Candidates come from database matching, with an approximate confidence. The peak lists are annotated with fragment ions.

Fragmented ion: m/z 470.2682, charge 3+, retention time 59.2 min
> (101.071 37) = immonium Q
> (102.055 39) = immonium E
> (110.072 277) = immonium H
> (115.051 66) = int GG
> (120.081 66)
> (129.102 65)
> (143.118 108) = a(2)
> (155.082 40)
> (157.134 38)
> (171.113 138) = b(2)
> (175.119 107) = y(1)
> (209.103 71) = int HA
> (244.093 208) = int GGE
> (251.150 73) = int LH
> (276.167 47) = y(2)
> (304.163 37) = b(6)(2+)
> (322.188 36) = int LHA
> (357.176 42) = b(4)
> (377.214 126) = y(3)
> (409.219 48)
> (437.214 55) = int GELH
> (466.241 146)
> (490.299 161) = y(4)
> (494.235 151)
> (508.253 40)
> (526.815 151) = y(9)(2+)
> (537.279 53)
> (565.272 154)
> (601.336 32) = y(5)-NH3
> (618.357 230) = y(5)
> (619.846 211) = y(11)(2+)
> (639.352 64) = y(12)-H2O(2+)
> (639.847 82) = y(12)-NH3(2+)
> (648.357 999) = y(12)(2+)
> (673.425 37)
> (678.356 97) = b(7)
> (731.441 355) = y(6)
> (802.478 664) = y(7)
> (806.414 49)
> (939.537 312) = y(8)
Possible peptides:
1. LGGELHALQLTTR | high, 99%
Mods: none
Elemental formula: C61H105N19O19
Precursor error: -0.5 ppm
Intensity explained: 84%
Bond coverage: 11 of 12
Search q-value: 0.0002
From protein: BolA family transcriptional regulator (EHO51_14540, A0A3G8M9F8)
Location: 60-72
Residues whose order the peaks leave open: G3-E4

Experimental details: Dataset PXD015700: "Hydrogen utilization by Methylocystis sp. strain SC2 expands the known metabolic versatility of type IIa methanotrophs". The analysed material came from Methylocystis hydrogenophila. Cleaved with trypsin. These spectra were measured on Q Exactive.